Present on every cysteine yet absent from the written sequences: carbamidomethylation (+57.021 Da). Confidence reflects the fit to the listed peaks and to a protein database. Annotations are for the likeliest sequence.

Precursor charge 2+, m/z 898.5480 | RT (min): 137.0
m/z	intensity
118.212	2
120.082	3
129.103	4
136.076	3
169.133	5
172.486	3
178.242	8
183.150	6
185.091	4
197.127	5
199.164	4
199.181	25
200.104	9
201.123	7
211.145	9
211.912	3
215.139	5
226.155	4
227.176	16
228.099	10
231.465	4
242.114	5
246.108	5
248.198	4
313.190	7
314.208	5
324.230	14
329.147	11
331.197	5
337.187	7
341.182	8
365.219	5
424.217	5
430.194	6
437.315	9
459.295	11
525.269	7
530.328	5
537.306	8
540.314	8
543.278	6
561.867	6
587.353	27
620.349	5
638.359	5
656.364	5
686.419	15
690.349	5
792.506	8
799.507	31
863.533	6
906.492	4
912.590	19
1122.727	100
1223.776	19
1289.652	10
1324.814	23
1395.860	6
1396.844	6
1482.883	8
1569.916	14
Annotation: 459.30 [y4] | 530.33 [y5 +A] | 587.35 [y6 +G] | 686.42 [y7 +V] | 799.51 [y8 +I] | 912.59 [y9 +I] | 1122.73 [y11 +PL] | 561.87 [y11^2+] | 1223.78 [y12 +T] | 1324.81 [y13 +T] | 1395.86 [y14 +A] | 1482.88 [y15 +S] | 1569.92 [y16 +S] | 227.18 [b2 +IL] | 314.21 [b3 +S] | 129.10 [y1-H2O] | 656.36 [b7-H2O] | 199.18 [a2] | 183.15 [internal-PL-CO] | 200.10 [internal-AQ] | 201.12 [internal-LS] | 211.15 [internal-PL] | 228.10 [internal-SSA-H2O] | 246.11 [internal-SSA] | 313.19 [internal-QAL] | 324.23 [internal-PLI] | 437.32 [internal-PLII]
Proposed peptide: ILSSATTPLIIVGAQALK, 0.99
Mods: none
Precursor mass error: -0.2 ppm
Share of listed intensity explained: 68%
Bond coverage: 12 of 17
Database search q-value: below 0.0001
Organism: Caenorhabditis elegans
Neutral mass: 1795.081 Da
Residues whose order the peaks leave open: P8-L9, Q15-K18

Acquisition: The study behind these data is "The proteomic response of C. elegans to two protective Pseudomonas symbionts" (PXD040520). The sample was taken from Caenorhabditis elegans. Sample conditions: material: whole body; genotype: wild type; treatment: Escherichia coli OP50 (control); time: 12 h post L4 (young adult); medium: peptone-free medium plates. Proteolysis was carried out with trypsin. Acquisition details: instrument Orbitrap Fusion Lumos, fragmentation HCD.